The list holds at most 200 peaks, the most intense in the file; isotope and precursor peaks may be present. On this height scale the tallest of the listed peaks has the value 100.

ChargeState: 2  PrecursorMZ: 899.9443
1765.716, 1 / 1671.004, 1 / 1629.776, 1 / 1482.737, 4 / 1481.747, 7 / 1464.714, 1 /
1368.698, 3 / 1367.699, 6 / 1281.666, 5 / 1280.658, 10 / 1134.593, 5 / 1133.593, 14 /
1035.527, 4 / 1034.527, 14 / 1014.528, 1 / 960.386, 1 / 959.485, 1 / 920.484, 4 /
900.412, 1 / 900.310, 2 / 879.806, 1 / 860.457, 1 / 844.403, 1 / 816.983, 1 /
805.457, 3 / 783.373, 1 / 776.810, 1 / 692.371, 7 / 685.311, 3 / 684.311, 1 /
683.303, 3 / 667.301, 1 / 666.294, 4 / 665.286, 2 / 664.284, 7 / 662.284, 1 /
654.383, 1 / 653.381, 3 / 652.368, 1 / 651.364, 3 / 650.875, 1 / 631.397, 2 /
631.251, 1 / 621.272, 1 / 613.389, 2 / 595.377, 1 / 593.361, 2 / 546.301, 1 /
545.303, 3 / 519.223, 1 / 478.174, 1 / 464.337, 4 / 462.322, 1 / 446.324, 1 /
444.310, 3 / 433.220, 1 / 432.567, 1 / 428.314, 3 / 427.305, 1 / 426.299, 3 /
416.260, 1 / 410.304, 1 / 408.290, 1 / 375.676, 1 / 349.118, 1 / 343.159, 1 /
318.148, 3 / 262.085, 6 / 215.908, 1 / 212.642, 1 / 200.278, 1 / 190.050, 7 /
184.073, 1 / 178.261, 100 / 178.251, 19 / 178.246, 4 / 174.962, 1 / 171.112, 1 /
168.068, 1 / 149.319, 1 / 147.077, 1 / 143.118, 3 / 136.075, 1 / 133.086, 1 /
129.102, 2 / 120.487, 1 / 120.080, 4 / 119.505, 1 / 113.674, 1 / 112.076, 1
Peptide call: GIM(ox)NSFVNDIFERIAG (0.99)
PTMs: oxidation on M3
Calculated monoisotopic mass: 1797.8720 Da
Error: +1.2 ppm
Intensity explained: 33%
Cleavages seen: 12 of 15
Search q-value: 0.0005
Ions assigned:
ion	m/z
y2	147.077
y4	416.260
y5	545.303
y6	692.371
y7	805.457
y8	920.484
y9	1034.527
y10	1133.593
y11	1280.658
y12	1367.699
y13	1481.747
b2	171.112
b3	318.148
b5	519.223
b6	666.294
y13-NH3	1464.714
a2	143.118
int NDI	343.159
int M(ox)NS	349.118
int FER	433.220
int IFER	546.301
immonium F	120.080
b6 isotope	667.301
y9 isotope	1035.527
y10 isotope	1134.593
y11 isotope	1281.666
y12 isotope	1368.698

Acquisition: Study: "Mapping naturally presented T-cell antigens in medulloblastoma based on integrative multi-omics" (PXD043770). The sample was sourced from Homo sapiens. Experimental condition: material: brain tumor tissue; clinical group: medulloblastoma; extract: HLA class II immunoprecipitation (Tü39 and L243). The analysis was done without digesting the sample with a protease. Instrument: Orbitrap Fusion Lumos; fragmentation: HCD.